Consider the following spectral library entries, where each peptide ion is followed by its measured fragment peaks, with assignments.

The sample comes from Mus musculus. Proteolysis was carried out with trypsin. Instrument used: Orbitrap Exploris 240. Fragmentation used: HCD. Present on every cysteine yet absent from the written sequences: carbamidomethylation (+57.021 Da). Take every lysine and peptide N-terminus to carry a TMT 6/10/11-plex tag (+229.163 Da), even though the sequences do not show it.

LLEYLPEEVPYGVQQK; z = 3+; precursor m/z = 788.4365
(110.070,3)
(120.079,14)
(136.074,27) Y immonium
(169.131,5) internal VP-CO
(175.116,7)
(176.157,3)
(197.125,4) internal VP
(199.104,13) internal PE-CO
(201.120,3)
(221.088,4) internal YG
(227.099,37) internal PE
(230.166,31) intact tag
(233.125,26) internal PY-CO
(248.176,4)
(259.088,4) internal EE
(261.119,12) internal PY
(288.198,3)
(307.691,9)
(315.254,6) a1
(318.140,15) internal PYG
(343.249,19) b1
(356.140,35) internal PEE
(376.269,29) y1
(389.211,7)
(417.205,3) internal VPYG
(427.212,6)
(447.306,4)
(456.331,18) b2
(504.326,26) y2
(524.794,7) y7 2+
(543.362,3)
(546.279,8)
(557.379,5) a3
(585.371,54) b3
(615.356,15) y3-NH3
(632.383,33) y3
(657.786,4)
(658.284,5)
(665.400,3)
(671.418,3)
(672.419,4)
(702.392,4)
(718.323,4)
(720.437,13) a4
(731.450,9) y4
(734.417,7)
(747.436,3)
(748.431,100) b4
(757.410,10)
(800.456,5)
(833.519,9) a5
(861.513,93) b5
(934.394,3)
(951.530,12) y6
(991.420,3)
(1031.559,5) y7-NH3
(1047.484,3)
(1048.580,44) y7
(1087.607,12) b7
(1115.561,7)
(1117.566,6)
(1188.650,5) a8
(1216.644,13) b8
(1218.506,4)
Est. probability: 0.99

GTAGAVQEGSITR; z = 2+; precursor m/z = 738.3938
(112.085,12) R-NH3 immonium
(136.074,12)
(158.090,14) y1-NH3
(175.116,74) y1
(188.157,8)
(230.166,46) intact tag
(258.105,10) internal QE
(259.136,28) y2-NH3
(259.193,8) a1
(276.162,11) y2
(287.187,16) b1
(315.125,6) internal QEG
(343.701,10)
(345.192,8)
(360.239,16) a2
(388.234,22) b2
(402.240,6)
(414.239,11)
(431.275,9) a3
(459.270,17) b3
(516.292,22) b4
(533.296,54) y5
(559.332,23) a5
(587.326,93) b5
(658.399,15) a6
(662.337,9) y6
(662.827,8)
(670.826,7)
(684.840,94)
(686.392,79) b6
(691.335,17)
(716.380,16)
(729.387,23) prec-H2O 2+
(773.366,7) y7-NH3
(790.392,16) y7
(814.448,38) b7
(854.395,9)
(889.458,14) y8
(915.495,7) a8
(943.489,24) b8
(960.495,10) y9
(1000.510,18) b9
(1017.516,29) y10
(1024.481,23)
(1059.548,11) a10
(1069.531,19) b10-H2O
(1087.540,31) b10
(1088.550,31) y11
(1189.598,19) y12
(1200.622,7) b11
(1210.547,10)
(1211.551,19)
(1214.557,10)
(1246.617,31)
(1274.628,9)
(1276.637,6)
(1299.646,6)
(1300.632,15)
(1301.637,16)
(1303.642,15)
(1317.654,66)
(1318.654,100)
(1320.663,68)
(1321.661,75)
Est. probability: 0.99

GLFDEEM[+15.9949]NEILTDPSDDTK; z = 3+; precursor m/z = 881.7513
(120.078,7) F immonium
(157.095,4) internal PS-CO
(185.089,6) internal PS
(197.125,3)
(199.177,3)
(213.084,3) internal DP
(216.094,4) internal NE-CO
(226.079,9) internal NE-H2O
(230.166,21) intact tag
(244.089,11) internal NE
(245.073,3) internal DE
(262.081,9) internal M[+15.9949]N
(277.081,4) internal EM[+15.9949]
(300.114,3) internal DPS
(312.151,3)
(372.275,4) a2
(373.111,3) internal EM[+15.9949]N-H2O
(376.270,18) y1
(391.122,7) internal EM[+15.9949]N
(400.269,12) b2
(415.139,4) internal DPSD
(446.228,14) y6 2+
(460.725,4)
(477.316,43) y2
(505.289,5)
(519.341,3) a3
(525.239,5)
(534.241,6)
(534.336,13)
(547.335,23) b3
(559.263,8)
(588.325,4)
(592.341,25) y3
(615.273,3)
(623.783,17)
(645.366,4)
(652.323,8)
(655.782,18)
(662.359,58) b4
(707.365,18) y4
(763.406,8) a5
(776.385,4) y5-H2O
(791.400,46) b5
(794.396,25) y5
(801.402,3)
(804.380,3)
(809.460,4)
(873.437,7) y6-H2O
(891.446,100) y6
(902.429,6) b6-H2O
(920.440,64) b6
(1003.476,11) b7-CH4SO
(1006.471,15) y7
(1049.465,6) b7-H2O
(1067.473,20) b7
(1089.512,3) y8-H2O
(1107.518,16) y8
(1117.516,8) b8-CH4SO
(1181.513,6) b8
(1218.560,6)
(1220.599,11) y9
(1246.557,14) b9-CH4SO
(1282.558,3) a9
(1310.554,17) b9
Est. probability: 0.99

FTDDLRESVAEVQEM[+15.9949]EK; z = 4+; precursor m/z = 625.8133
(110.070,3)
(120.079,3) F immonium
(167.079,4)
(173.126,7)
(183.110,3)
(195.073,7)
(201.120,3)
(213.084,4)
(230.167,20) intact tag
(241.078,3)
(248.177,3)
(258.104,3) internal QE
(259.071,5) internal EM[+15.9949]-H2O
(277.081,3) internal EM[+15.9949]
(294.677,6)
(341.187,4)
(376.270,38) y1
(377.233,4) b1
(414.221,4)
(446.218,3) y5-H2O 2+
(487.300,13) y2-H2O
(505.310,39) y2
(515.294,5)
(561.323,3)
(583.297,4)
(588.291,3) b8-H2O 2+
(588.346,22) y3-CH4SO
(593.304,9) b3
(597.295,11) b8 2+
(612.393,3)
(631.354,3)
(632.831,17)
(646.335,4)
(646.828,23) b9 2+
(652.343,9) y3
(656.362,5)
(668.349,11)
(682.345,37) b10 2+
(699.375,9)
(708.329,40) b4
(717.386,22) y4-CH4SO
(732.868,39)
(746.865,100) b11 2+
(757.407,8)
(763.374,3) y4-H2O
(773.396,5)
(781.383,9) y4
(782.399,10)
(785.401,13)
(796.399,14) b12 2+
(805.415,3)
(810.406,4)
(828.415,7)
(840.502,3)
(845.444,4) y5-CH4SO
(846.435,3)
(860.426,8) b13 2+
(900.428,3)
(902.434,3)
(907.566,3)
(953.582,3)
(1335.594,3)
(1337.607,3)
(1492.723,4) b11
Est. probability: 0.99